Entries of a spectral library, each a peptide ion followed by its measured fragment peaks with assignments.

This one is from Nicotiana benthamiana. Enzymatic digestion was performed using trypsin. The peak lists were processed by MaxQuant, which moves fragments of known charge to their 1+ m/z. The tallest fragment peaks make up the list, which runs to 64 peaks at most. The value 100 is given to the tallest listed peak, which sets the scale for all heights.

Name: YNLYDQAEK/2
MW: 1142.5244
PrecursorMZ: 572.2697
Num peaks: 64
101.071 3 imm Q
102.055 4 imm E
112.112 4
120.081 4
128.107 5
129.102 14 y1-18
130.086 6 y1-17
133.043 32
136.075 100 imm Y
143.118 5
147.044 3
147.113 15 y1
171.113 8
173.128 3
175.119 10
183.149 3
185.165 20
200.139 7 internal NL-28
201.087 3 internal AE
213.160 12
225.196 5
228.134 3 internal NL
232.074 3
233.092 18
242.150 4
250.118 7 a2
261.087 15 b2-17
276.154 6 y2
278.113 49 b2
346.176 10
347.193 7 y3
373.190 8 b3-18
386.701 11
391.198 5 b3
457.710 9
458.229 4 y4-17
459.268 6
466.716 29
475.251 10 y4
509.239 11
590.277 33 y5
674.363 6
675.343 6
753.340 47 y6
772.394 65
773.431 6
799.336 3
866.424 48 y7
874.426 4
892.398 4
902.470 4
917.504 4
932.424 27
963.441 9 y8-17
973.506 3
980.467 20 y8
1030.531 16
1074.517 3
1142.551 8
1142.655 61
1387.604 8
1451.601 8
1550.669 7
1614.674 5
Assignment confidence: near certain, 99%

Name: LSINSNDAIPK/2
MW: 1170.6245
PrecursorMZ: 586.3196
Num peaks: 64
102.055 7
110.071 4
120.081 9
129.102 11 y1-18
136.076 7
143.118 5
147.113 8 y1
171.112 4
173.128 75 a2
175.119 11
183.112 4 b2-18
185.128 6 internal AI
187.144 12
197.128 5
199.180 7
200.139 4 internal IN-28
201.123 56 b2
215.139 15
227.175 4
228.134 17 internal IN
230.113 5
243.133 8
246.181 4
262.139 4
287.098 4
297.156 6 internal SIN-18
314.206 11 b3
315.166 8 internal SIN
327.203 4
341.218 8
342.148 4
344.201 5
354.163 4
359.156 6
360.160 6
376.182 8
383.228 6
398.167 11
445.248 4
447.221 4
455.232 6
472.242 4
473.243 12
474.268 11
483.208 4
497.277 4 b5-18
526.261 4
527.245 6
544.272 100
573.336 14
652.366 12
657.356 17 y6
672.404 9
744.388 33 y7
801.445 8
840.421 4 y8-18
841.407 10 y8-17
847.450 4
858.430 53 y8
866.492 4
930.489 11
954.486 9 y9-17
971.515 32 y9
1172.658 8
Assignment confidence: near certain, 99%